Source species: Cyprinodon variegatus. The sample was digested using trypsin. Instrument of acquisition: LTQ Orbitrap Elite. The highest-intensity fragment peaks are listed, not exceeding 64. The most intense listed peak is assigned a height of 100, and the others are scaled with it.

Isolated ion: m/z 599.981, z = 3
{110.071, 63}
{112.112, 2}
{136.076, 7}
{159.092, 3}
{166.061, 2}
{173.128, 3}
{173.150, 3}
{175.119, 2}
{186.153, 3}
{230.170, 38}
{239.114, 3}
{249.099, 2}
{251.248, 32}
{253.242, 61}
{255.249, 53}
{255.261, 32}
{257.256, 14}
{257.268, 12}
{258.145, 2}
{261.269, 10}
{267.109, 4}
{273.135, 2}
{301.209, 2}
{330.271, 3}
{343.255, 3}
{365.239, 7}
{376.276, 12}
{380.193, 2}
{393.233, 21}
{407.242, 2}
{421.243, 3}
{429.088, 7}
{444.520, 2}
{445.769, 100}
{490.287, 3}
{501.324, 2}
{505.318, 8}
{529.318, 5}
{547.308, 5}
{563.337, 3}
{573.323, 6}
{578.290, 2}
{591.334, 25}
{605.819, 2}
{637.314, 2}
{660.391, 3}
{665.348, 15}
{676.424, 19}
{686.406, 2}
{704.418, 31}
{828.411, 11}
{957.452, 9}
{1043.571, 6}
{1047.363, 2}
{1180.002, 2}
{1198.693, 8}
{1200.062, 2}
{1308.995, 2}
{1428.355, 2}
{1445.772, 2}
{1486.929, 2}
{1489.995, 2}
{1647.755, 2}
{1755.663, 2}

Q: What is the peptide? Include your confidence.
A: {"[+229.1629]-YPTLHEYC[+57.0215]EK[+229.1629]": 0.99}

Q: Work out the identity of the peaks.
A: Imm-H (110.071); cleaved tag (230.170); b(4) (704.418); b(3) (591.334); b(1) (393.233); a(4) (676.424); y(3) (665.348); y(1) (376.276); y(4) (828.411); y(5) (957.452); y(2) (505.318); Imm-Y (136.076); a(1) (365.239); b(3)-H2O (573.323); b(5)^2+ (421.243); b(2) (490.287); a(3) (563.337); internal PTLHE (578.290); internal LHE (380.193); b(4)-H2O (686.406)

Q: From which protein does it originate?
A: Alanine--glyoxylate aminotransferase 2, mitochondrial (A0A3Q2D6X2), residues 149 to 158; number of other genes with the same peptide: 1.

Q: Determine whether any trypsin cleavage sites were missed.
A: Zero missed sites.